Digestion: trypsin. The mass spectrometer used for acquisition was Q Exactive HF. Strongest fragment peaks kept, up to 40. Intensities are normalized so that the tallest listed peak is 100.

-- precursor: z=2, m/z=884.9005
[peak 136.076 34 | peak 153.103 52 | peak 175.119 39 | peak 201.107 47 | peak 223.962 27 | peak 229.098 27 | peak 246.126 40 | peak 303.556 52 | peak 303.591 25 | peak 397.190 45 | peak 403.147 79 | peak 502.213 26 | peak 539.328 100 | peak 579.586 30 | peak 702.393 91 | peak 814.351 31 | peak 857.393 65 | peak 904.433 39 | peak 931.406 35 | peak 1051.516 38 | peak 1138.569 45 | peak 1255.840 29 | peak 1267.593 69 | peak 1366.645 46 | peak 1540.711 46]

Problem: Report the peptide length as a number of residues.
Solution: Its length is 15 residues.

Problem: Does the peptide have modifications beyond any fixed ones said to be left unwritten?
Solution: Yes: propionamide on C3.

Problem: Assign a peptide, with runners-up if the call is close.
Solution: {"PMC[+71.0371]VESFSDYPPLGR": "99%"}

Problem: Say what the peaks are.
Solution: {"y5": 539.328, "y6": 702.393, "b3": 403.147, "y11": 1267.593, "a2": 201.107, "y12": 1366.645, "y13": 1540.711, "y1": 175.119, "y9": 1051.516, "Y immonium": 136.076, "b2": 229.098, "b4": 502.213}

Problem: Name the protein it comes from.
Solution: Elongation factor 1-alpha 1 (EEF1A1, P68103), residues 409 to 423; it is shared, with other genes numbering 4.

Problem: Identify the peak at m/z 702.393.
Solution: The annotation at m/z 702.393 is y6, which stands for the last 6 residues (YPPLGR), charge 1+.

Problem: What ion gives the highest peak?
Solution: The annotation at m/z 539.328 is y5, which stands for the last 5 residues (PPLGR), charge 1+.